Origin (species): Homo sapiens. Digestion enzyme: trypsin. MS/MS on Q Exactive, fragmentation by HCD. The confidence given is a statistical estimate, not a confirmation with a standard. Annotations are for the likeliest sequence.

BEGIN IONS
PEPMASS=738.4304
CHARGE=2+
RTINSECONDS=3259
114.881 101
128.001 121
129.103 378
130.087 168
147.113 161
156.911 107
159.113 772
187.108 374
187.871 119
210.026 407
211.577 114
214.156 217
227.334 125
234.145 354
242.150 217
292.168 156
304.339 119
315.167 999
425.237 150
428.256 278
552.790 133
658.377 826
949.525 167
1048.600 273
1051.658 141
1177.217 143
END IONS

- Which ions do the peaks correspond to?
  y1-H2O = 129.103 | y1-NH3 = 130.087 | y1 = 147.113 | a2 = 159.113 | b2 = 187.108 | int. QI-CO = 214.156 | y2 = 234.145 | int. QI = 242.150 | int. YK = 292.168 | b3 = 315.167 | int. PVDL = 425.237 | b4 = 428.256 | y6 = 658.377 | y8 = 949.525 | y9 = 1048.600

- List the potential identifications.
  SVQIVYKPVDLSK - 99%

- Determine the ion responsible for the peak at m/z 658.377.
  What appears at m/z 658.377 is y6, namely the last 6 residues (PVDLSK), charge 1+.

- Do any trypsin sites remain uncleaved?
  No missed sites.